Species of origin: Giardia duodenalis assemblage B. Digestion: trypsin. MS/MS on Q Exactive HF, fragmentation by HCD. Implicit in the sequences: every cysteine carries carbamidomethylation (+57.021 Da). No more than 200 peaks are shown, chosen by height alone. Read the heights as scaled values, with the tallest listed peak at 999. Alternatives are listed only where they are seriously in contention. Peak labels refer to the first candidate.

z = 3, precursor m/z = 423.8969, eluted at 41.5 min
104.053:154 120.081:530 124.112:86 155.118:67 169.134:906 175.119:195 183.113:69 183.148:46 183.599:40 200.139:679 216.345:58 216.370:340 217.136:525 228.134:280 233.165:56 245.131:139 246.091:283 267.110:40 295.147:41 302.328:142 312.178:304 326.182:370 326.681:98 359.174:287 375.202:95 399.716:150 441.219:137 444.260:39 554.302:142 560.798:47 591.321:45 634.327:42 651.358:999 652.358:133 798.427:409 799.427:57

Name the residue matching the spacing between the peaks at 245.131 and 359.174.
Observed 114.043, residue mass 114.043, matched to asparagine (N).

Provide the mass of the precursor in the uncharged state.
Multiplying (m/z − 1.00728) by 3 gives a neutral mass of 1268.669 Da.

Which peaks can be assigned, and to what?
175.119 [y1], 312.178 [y2], 441.219 [y3], 554.302 [y4], 651.358 [y5], 326.182 [y5++], 798.427 [y6], 399.716 [y6++], 245.131 [b2], 359.174 [b3], 634.327 [y5-NH3], 217.136 [a2], 200.139 [NI-CO internal], 228.134 [NI internal], 246.091 [MN internal], 267.110 [EH internal], 375.202 [NIF internal], 104.053 [M immonium], 120.081 [F immonium], 326.681 [y5++ isotope], 652.358 [y5 isotope], 799.427 [y6 isotope]

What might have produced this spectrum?
LMNIFPLEHR
ID confidence: 99%

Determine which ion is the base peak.
Ion y5 is the peak at m/z 651.358: the last 5 residues (PLEHR), charge 1+.

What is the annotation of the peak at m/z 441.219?
m/z 441.219 corresponds to y3, i.e. the last 3 residues (EHR), charge 1+.

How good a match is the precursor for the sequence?
Calculated m/z: 423.8973; error: -0.9 ppm.

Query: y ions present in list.
y1, y2, y3, y4, y5 and y6.